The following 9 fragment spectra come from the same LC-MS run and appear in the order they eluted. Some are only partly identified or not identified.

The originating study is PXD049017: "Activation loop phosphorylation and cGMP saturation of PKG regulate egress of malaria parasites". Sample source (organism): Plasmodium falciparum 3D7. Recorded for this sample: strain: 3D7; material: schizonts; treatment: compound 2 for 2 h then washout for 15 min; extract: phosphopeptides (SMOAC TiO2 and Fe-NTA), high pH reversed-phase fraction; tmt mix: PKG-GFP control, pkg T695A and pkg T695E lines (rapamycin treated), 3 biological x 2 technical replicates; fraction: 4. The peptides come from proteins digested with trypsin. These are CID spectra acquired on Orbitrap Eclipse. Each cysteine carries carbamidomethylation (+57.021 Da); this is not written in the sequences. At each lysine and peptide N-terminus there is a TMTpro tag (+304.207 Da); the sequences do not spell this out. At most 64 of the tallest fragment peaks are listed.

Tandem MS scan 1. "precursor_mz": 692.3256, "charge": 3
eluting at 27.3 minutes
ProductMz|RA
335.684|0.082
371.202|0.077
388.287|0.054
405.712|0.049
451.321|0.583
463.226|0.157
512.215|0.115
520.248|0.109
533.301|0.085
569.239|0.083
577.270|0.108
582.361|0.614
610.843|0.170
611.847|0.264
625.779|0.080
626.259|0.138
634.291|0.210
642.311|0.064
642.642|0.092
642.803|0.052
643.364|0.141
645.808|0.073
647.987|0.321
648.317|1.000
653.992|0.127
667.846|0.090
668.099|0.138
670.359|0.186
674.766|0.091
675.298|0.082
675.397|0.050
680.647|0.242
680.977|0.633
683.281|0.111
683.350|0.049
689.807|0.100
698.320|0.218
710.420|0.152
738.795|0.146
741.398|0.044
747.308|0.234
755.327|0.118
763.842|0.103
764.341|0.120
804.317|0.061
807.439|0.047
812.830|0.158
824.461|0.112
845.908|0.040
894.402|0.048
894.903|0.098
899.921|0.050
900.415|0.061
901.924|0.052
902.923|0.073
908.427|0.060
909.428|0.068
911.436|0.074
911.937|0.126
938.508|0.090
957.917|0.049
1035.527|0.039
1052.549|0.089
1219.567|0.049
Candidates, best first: {"NNHAS(+79.97)DNNNQMK": "near certain"}
Theoretical neutral mass: 2073.9548 Da
Explained intensity: 48%
Peak labels:
y1 +K 451.32
y2 +M 582.36
y3 +Q 710.42
y4 +N 824.46
y5 +N 938.51
y6 +N 1052.55
b2 +NN 533.30
b3 +H 670.36
b3^2 335.68
b4 +A 741.40
b4^2 371.20
b6^2 +S(+79.97)D 512.22
b7^2 +N 569.24
b8^2 +N 626.26
b9^2 +N 683.28
b10^2 +Q 747.31
b11^2 +M 812.83
y4-NH3 807.44
y6-NH3 1035.53
b5-H3PO4^2 405.71
b6-H3PO4^2 463.23
b7-H3PO4^2 520.25
b8-H3PO4^2 577.27
b9-H3PO4^2 634.29
b9-NH3^2 674.77
b10-H3PO4^2 698.32
b10-NH3^2 738.80
b11-H3PO4^2 763.84
b11-NH3^2 804.32
b11-H3PO4^2 iso1 764.34

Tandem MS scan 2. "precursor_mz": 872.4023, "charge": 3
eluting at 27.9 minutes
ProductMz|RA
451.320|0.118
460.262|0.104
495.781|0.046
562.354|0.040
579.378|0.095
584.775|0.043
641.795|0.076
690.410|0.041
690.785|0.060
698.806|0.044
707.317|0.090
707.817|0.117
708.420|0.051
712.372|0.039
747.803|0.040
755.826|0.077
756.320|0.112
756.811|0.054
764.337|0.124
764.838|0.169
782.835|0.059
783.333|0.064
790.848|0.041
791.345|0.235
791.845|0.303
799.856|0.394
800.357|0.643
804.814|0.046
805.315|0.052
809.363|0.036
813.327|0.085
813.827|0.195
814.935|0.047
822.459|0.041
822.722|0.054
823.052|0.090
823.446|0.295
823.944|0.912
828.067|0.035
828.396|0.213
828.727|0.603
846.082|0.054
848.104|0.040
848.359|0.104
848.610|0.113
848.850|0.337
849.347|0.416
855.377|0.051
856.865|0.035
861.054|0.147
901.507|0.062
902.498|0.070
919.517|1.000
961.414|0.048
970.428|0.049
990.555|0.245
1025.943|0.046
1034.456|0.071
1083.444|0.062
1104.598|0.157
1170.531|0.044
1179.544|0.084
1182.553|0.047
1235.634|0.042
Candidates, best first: {"SNS(+79.97)HNNNNNMNAPNEQK": "toss-up", "S(+79.97)NSHNNNNNMNAPNEQK": "toss-up"}
Same sequence; the site is what is uncertain.
Peak labels under the best match:
y1 +K 451.32
y2 +Q 579.38
y3 +E 708.42
y4 +N 822.46
y5 +P 919.52
y5^2 460.26
y6 +A 990.56
y6^2 495.78
y7 +N 1104.60
y8 +M 1235.63
b9^2 690.79
b11^2 +MN 813.33
b12^2 +A 848.85
y2-NH3 562.35
y3-H2O 690.41
y5-H2O 901.51
y5-NH3 902.50
b4-H3PO4 712.37
b8-H3PO4^2 584.78
b9-H3PO4^2 641.80
b10-H3PO4^2 707.32
b11-H3PO4^2 764.34
b11-NH3^2 804.81
b12-H3PO4^2 799.86
b10-H3PO4^2 iso1 707.82
b11-H3PO4^2 iso1 764.84
b12-H3PO4^2 iso1 800.36
b11-NH3^2 iso1 805.32
b12^2 iso1 849.35

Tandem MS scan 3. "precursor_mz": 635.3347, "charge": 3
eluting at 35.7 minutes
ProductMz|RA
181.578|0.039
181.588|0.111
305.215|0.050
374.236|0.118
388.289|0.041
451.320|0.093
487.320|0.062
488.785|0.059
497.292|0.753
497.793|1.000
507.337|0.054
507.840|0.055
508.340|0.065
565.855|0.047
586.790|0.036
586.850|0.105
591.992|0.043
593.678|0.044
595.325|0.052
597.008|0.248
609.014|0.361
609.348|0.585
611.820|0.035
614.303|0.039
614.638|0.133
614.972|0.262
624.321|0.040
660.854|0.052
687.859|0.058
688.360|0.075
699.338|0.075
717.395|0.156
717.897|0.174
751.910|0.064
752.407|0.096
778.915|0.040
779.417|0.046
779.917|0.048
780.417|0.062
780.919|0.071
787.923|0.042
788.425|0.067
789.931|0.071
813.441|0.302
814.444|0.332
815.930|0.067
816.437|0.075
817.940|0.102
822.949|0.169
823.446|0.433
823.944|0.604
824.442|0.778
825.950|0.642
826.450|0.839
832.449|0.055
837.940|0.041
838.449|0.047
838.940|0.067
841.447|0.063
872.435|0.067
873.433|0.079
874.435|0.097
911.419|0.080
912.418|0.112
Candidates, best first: {"S(+79.97)INPDNSANRK": "very likely"}
Theoretical neutral mass: 1902.9810 Da
Explained intensity: 14%
Peak labels:
y1 +K 451.32
y6^2 497.29
b3 +S(+79.97)IN 699.34
b5 +PD 911.42
y6-NH3^2 488.79
b2-H3PO4 487.32
b5-H3PO4 813.44
tag ion 305.22

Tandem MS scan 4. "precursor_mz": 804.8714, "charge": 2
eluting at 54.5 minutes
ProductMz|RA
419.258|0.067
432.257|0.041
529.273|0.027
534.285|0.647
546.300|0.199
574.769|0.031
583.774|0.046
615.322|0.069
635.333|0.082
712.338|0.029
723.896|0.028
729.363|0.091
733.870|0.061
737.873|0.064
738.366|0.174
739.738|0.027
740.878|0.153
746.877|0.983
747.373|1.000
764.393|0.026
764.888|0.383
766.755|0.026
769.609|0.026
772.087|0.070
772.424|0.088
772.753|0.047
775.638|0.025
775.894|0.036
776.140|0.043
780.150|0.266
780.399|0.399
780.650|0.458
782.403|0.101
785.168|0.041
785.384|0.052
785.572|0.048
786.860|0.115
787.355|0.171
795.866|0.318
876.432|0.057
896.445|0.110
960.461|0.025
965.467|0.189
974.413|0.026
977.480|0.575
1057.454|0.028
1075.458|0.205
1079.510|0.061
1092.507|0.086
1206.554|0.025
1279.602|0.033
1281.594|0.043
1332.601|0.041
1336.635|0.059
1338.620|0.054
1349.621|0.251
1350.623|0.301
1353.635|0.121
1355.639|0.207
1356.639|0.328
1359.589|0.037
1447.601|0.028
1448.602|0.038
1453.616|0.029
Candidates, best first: {"NDTFNS(+79.97)NSLGR": "near certain"}
Theoretical neutral mass: 1607.7266 Da
Explained intensity: 33%
Peak labels:
y4 432.26
y5 +N 546.30
y8 +FNS(+79.97) 974.41
y9 +T 1075.46
b1 +N 419.26
b2 +D 534.29
b3 +T 635.33
b4 +F 782.40
b5 +N 896.45
y5-NH3 529.27
y6-H3PO4 615.32
y7-H3PO4 729.36
y8-H3PO4 876.43
y9-H3PO4 977.48
y9-H2O 1057.45
y10-H3PO4 1092.51
b4-H2O 764.39
b6-H3PO4 965.47
b7-H3PO4 1079.51
b9-H2O 1359.59
b10-H3PO4 1336.64
precursor-H2O^2 795.87

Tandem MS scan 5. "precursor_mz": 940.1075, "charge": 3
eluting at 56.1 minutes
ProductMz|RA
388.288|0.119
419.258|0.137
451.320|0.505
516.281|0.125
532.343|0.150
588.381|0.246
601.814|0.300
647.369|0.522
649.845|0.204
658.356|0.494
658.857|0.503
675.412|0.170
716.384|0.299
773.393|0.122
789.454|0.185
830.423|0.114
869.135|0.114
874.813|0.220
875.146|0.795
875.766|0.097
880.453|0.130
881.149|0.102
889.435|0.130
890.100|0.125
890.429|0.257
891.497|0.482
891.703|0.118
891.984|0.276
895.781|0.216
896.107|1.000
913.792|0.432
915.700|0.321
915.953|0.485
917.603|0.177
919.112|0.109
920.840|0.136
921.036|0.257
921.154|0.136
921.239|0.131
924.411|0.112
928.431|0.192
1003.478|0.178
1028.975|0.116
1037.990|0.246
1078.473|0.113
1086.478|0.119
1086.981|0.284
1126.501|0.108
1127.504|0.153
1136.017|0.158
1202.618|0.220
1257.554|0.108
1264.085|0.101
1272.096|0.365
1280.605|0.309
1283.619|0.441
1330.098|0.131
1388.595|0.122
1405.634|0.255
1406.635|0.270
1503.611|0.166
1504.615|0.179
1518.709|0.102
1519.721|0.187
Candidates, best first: {"NIDS(+79.97)NNTMNDLGNNQNSHK": "toss-up", "NIDSNNT(+79.97)MNDLGNNQNSHK": "long shot"}
Same sequence; the site is what is uncertain.
Peak labels under the best match:
y1 +K 451.32
y2 +H 588.38
y3 +S 675.41
y4 +N 789.45
y6^2 +NQ 516.28
y8 +GN 1202.62
y8^2 601.81
y9^2 +L 658.36
y16^2 1086.48
b1 +N 419.26
b2 +I 532.34
b3 +D 647.37
b9 1388.60
b10 +D 1503.61
y9-NH3^2 649.85
b4-H3PO4 716.38
b10-H3PO4 1405.63
b11-H3PO4 1518.71
y9^2 iso1 658.86
y16^2 iso1 1086.98
b10-H3PO4 iso1 1406.64
b10 iso1 1504.62
b11-H3PO4 iso1 1519.72

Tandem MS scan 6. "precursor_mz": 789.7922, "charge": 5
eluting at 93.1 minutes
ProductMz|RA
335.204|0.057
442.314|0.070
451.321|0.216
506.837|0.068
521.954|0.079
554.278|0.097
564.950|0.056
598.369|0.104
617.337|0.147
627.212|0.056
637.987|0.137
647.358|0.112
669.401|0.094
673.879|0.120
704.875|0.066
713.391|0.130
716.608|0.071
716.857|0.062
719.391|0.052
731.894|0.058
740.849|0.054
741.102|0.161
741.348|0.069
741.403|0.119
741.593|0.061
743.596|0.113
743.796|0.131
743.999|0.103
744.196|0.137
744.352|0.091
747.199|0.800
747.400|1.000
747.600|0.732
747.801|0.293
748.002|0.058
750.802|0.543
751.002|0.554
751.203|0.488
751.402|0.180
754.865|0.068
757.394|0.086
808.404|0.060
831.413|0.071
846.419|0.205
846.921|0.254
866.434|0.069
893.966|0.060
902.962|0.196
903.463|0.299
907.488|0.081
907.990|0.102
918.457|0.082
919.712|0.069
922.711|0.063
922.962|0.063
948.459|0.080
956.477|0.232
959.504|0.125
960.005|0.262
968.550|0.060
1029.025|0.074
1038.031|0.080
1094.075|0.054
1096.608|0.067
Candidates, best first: {"HNIIGEQHLDDDLLSS(+79.97)IHDDNS(+79.97)EKK": "toss-up", "HNIIGEQHLDDDLLS(+79.97)SIHDDNS(+79.97)EKK": "toss-up"}
Same sequence; the site is what is uncertain.
Peak labels under the best match:
y1 +K 451.32
y2^2 +K 442.31
y3^2 +E 506.84
y5^2 +NS(+79.97) 647.36
y6^2 +D 704.88
y8^3 +HD 554.28
b3 +HNI 669.40
b3^2 335.20
b6 +IGE 968.55
b7 +Q 1096.61
b8^2 +H 617.34
b9^2 +L 673.88
b12^2 +DDD 846.42
b13^2 +L 902.96
b14^2 +L 959.50
y5-H3PO4^2 598.37
y7-H3PO4^2 713.39
b17-H3PO4^2 1094.08
b12^2 iso1 846.92
b13^2 iso1 903.46
b14^2 iso1 960.01

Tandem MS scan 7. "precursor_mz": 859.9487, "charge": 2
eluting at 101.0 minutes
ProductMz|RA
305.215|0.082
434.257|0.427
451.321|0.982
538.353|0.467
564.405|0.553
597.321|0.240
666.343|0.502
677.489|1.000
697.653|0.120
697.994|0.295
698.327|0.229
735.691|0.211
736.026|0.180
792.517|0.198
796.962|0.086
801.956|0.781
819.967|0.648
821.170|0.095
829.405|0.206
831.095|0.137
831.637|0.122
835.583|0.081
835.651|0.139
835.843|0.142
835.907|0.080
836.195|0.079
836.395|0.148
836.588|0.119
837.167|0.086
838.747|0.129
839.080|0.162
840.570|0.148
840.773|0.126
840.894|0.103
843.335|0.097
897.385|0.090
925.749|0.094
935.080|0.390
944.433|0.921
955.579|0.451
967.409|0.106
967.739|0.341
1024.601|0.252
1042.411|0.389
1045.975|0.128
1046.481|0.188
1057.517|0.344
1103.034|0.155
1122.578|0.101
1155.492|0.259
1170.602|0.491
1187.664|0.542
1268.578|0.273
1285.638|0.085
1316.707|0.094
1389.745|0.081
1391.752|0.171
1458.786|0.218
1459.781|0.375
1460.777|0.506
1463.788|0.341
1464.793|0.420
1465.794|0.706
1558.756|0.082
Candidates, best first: {"EYS(+79.97)YDILK": "near certain"}
Theoretical neutral mass: 1717.8825 Da
Explained intensity: 47%
Peak labels:
y1 +K 451.32
y2 +L 564.41
y3 +I 677.49
y4 +D 792.52
y5 +Y 955.58
y6 +S(+79.97) 1122.58
y7 +Y 1285.64
b1 +E 434.26
b2 +Y 597.32
b5 +S(+79.97)YD 1042.41
b6 +I 1155.49
b7 +L 1268.58
y6-H3PO4 1024.60
y7-H3PO4 1187.66
b3-H3PO4 666.34
b4-H3PO4 829.41
b5-H3PO4 944.43
b6-H3PO4 1057.52
b7-H3PO4 1170.60
tag ion 305.22

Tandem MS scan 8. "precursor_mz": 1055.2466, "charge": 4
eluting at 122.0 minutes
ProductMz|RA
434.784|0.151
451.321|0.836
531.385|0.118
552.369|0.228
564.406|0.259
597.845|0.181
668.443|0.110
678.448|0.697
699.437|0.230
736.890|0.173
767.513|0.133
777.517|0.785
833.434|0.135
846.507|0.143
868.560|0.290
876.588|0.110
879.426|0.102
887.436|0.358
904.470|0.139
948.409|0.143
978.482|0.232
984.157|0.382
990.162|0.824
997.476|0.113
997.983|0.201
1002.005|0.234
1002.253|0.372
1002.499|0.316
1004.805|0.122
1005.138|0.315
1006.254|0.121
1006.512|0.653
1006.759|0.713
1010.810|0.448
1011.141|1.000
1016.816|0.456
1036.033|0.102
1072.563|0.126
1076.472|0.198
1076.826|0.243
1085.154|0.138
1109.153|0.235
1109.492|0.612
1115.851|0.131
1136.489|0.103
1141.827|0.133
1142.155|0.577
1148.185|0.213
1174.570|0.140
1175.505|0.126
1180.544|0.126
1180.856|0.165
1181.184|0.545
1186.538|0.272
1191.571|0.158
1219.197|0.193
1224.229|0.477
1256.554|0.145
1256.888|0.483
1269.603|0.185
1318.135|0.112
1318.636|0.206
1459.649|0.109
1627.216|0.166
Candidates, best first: {"IIHVTPNDYDEGDGYVEHIYSDGS(+79.97)NS(+79.97)VVNIK": "long shot", "IIHVTPNDYDEGDGYVEHIYS(+79.97)DGSNS(+79.97)VVNIK": "long shot", "IIHVTPNDYDEGDGYVEHIYS(+79.97)DGS(+79.97)NSVVNIK": "long shot"}
Same sequence; the site is what is uncertain.
Peak labels under the best match:
y1 +K 451.32
y2 +I 564.41
y3 +N 678.45
y4 +V 777.52
y5 +V 876.59
b2 +II 531.39
b3 +H 668.44
b4 +V 767.51
b5 +T 868.56
b5^2 434.78
b8^2 +PND 597.85
b10^2 +YD 736.89
b13^2 +EGD 887.44
b15^2 +GY 997.48
b20^2 1318.14
b28^3 1180.86
b30^3 +NI 1256.55
b15^2 iso1 997.98
b28^3 iso1 1181.18
b30^3 iso1 1256.89
b20^2 iso1 1318.64

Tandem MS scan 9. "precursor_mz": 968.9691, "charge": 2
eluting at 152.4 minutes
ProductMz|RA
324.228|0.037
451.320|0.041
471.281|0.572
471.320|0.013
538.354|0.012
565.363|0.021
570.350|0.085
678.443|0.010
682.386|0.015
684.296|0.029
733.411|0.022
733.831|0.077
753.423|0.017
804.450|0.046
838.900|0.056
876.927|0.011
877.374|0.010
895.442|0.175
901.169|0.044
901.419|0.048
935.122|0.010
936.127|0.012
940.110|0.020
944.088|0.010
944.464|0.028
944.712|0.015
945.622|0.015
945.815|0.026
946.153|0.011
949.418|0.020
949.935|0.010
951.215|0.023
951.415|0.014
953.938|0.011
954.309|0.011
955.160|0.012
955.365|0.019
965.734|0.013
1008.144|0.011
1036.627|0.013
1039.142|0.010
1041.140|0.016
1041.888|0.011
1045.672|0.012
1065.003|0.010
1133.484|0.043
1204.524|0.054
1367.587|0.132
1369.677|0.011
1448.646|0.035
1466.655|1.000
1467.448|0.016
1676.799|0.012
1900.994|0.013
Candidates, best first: {"TCSIGT(+79.97)EAYVPLLE": "toss-up", "TCS(+79.97)IGTEAYVPLLE": "long shot", "T(+79.97)CSIGTEAYVPLLE": "long shot"}
Same sequence; the site is what is uncertain.
Peak labels under the best match:
y4 471.28
y5 +V 570.35
y6 +Y 733.41
y7 +A 804.45
b7 1133.48
b8 +A 1204.52
b9 +Y 1367.59
b10 +V 1466.66
b12 +PL 1676.80
b10-H2O 1448.65
int. PLL 324.23